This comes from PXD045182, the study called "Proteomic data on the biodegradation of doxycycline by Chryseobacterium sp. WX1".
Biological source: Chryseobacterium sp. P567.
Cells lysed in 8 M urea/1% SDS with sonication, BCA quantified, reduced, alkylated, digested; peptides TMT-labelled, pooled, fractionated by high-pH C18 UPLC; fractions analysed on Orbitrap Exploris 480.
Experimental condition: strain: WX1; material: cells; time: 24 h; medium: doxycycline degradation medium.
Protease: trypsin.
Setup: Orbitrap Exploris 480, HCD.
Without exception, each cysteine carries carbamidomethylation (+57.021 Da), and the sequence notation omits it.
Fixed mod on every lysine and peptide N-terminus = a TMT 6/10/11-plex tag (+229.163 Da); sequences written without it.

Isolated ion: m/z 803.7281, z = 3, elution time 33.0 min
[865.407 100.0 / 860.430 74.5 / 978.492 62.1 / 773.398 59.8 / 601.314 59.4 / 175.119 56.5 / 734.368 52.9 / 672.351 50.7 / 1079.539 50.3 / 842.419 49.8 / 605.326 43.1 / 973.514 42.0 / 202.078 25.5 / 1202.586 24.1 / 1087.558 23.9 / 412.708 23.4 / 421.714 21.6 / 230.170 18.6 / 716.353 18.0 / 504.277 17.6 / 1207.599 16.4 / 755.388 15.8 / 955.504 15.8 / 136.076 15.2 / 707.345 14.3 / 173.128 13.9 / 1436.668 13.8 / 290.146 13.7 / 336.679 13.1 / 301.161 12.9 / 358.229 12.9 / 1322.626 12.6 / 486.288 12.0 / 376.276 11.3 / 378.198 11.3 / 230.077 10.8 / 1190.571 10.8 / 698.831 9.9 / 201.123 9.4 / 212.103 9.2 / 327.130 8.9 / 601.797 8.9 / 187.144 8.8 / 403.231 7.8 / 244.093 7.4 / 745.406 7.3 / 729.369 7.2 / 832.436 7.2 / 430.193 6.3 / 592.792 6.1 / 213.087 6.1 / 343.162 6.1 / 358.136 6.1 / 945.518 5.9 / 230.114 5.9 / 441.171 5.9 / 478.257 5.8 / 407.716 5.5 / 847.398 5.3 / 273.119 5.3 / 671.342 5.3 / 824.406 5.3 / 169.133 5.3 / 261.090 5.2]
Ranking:
1. QQDATSLNDQTLMETTLDR: confident
Formula: C95[13C]4H166N27[15N]O39S
Calculated mass: 2408.1692 Da
Mass error: -2.8 ppm
Intensity explained: 82%
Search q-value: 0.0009
Observed mass: 2408.162 Da
Residues whose order the peaks leave open: none
What each peak is: internal-SL-CO = 173.128, y1 = 175.119, internal-SL = 201.123, internal-QT-H2O = 212.103, internal-ND = 230.077, internal-QT = 230.114, cleaved tag = 230.170, internal-QD = 244.093, internal-ME = 261.090, y2-NH3 = 273.119, y2 = 290.146, internal-LND = 343.162, internal-NDQ = 358.136, b1 = 358.229, y3 = 403.231, internal-SLND = 430.193, b2 = 486.288, y4 = 504.277, b3 = 601.314, y5 = 605.326, b4 = 672.351, y6-H2O = 716.353, y6 = 734.368, a5 = 745.406, b5-H2O = 755.388, b5 = 773.398, a6 = 832.436, b6-H2O = 842.419, y7-H2O = 847.398, b6 = 860.430, y7 = 865.407, a7 = 945.518, b7-H2O = 955.504, b7 = 973.514, y8 = 978.492, y9 = 1079.539, b8 = 1087.558, y10-NH3 = 1190.571, b9 = 1202.586, y10 = 1207.599, y11 = 1322.626, y12 = 1436.668